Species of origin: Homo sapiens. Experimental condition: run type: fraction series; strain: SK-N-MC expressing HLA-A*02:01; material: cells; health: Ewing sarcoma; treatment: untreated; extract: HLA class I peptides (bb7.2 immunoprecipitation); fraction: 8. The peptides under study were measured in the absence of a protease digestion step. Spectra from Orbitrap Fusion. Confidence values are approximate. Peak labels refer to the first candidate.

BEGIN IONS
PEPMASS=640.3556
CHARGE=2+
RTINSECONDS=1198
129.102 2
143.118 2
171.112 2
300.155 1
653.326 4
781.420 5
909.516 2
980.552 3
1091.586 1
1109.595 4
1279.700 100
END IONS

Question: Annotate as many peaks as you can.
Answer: y5+ 653.326 | y6+ 781.420 | y7+ 909.516 | y8+ 980.552 | y9+ 1109.595 | b2+ 171.112 | b3+ 300.155 | y9-H2O+ 1091.586 | a2+ 143.118 | p+ 1279.700

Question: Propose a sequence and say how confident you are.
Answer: AVEAKKTYVRD (prob. 99%)